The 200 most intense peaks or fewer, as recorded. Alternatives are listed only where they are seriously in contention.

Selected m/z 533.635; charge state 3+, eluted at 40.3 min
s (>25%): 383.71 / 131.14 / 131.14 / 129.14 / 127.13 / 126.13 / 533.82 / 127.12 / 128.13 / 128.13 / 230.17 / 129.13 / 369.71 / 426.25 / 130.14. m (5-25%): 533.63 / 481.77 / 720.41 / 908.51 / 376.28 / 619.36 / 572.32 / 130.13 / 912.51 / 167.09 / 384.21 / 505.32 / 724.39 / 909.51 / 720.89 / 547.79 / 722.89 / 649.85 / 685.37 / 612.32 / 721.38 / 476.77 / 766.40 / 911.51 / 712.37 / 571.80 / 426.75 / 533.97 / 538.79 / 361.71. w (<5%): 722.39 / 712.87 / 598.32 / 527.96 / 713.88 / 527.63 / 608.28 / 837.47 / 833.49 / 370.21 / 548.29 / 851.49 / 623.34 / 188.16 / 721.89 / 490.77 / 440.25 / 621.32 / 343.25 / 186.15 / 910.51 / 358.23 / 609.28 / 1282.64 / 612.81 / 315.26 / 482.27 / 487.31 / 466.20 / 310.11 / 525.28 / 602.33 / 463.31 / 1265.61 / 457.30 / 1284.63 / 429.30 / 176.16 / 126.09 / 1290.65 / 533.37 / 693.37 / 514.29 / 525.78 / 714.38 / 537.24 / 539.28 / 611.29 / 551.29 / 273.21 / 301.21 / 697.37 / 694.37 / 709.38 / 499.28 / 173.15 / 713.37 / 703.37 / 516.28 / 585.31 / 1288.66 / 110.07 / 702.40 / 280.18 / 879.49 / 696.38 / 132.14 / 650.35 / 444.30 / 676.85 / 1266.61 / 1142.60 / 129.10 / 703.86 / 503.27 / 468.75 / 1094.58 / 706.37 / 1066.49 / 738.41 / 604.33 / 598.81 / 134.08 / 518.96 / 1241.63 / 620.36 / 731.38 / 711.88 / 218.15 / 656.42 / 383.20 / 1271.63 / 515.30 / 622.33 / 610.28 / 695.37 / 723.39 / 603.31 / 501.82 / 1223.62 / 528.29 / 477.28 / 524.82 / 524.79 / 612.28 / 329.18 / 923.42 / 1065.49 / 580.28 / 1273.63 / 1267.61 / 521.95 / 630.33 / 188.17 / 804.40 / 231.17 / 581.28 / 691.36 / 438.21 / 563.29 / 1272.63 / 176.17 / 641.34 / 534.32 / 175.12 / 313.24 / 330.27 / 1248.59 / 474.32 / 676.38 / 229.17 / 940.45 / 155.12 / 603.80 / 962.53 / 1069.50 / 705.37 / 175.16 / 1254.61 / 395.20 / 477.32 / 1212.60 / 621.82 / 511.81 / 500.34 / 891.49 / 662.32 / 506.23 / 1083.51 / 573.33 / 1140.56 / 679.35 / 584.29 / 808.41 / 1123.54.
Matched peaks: 383.71 b(5)++, 131.14 reporter, 131.14 reporter, 129.14 reporter, 127.13 reporter, 126.13 reporter, 127.12 reporter, 128.13 reporter, 128.13 reporter, 230.17 whole tag, 129.13 reporter, 130.14 reporter, 533.63 parent+++, 481.77 b(7)-H2O++, 720.41 y(4), 376.28 y(1), 619.36 y(3), 572.32 b(4), 130.13 reporter, 384.21 b(5)++ isotope, 505.32 y(2), 547.79 b(8)++, 649.85 y(9)++, 612.32 b(9)++, 766.40 b(5), 571.80 y(7)++, 533.97 parent+++ isotope, 538.79 b(8)-H2O++, 527.63 parent-H2O+++, 833.49 y(5), 851.49 a(6), 490.77 b(7)++, 440.25 b(6)++, 358.23 b(2), 482.27 b(7)-H2O++ isotope, 487.31 y(2)-H2O, 466.20 int. GVDH[Carbamidomethyl], 310.11 int. DH[Carbamidomethyl], 602.33 y(3)-NH3, 457.30 b(3), 429.30 a(3), 514.29 y(6)++, 539.28 b(8)-NH3++, 273.21 a(1), 301.21 b(1), 110.07 Imm-H, 702.40 y(4)-H2O, 879.49 b(6), 132.14 reporter isotope, 650.35 y(9)++ isotope, 1142.60 y(7), 1094.58 b(8), 738.41 a(5), 620.36 y(3) isotope, 603.31 b(9)-H2O++, 1223.62 b(9), 329.18 int. ITN, 231.17 whole tag isotope, 563.29 y(7)-NH3++, 641.34 y(9)-NH3++, 962.53 b(7)-H2O, 573.33 b(4) isotope
Proposed sequence: [TMT6plex]-AGVDH[Carbamidomethyl]ITNEK[TMT6plex] (confidence 90%)
Modifications: a TMT 6/10/11-plex tag on the N-terminus, carbamidomethylation on H5 and a TMT 6/10/11-plex tag on K10
Formula: C63[13C]8H117N17[15N]2O22
Intensity explained: 67%
Backbone bonds with an ion: 9 of 9
Observed mass: 1597.883 Da

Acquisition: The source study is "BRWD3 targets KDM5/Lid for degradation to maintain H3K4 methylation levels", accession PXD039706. Sample source (organism): Drosophila melanogaster. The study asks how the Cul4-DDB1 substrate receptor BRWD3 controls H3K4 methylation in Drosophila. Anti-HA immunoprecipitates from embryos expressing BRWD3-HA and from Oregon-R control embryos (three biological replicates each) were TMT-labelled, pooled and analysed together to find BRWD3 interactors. The enzyme used for digestion was trypsin. Precursors were fragmented using HCD; instrument: Orbitrap Fusion.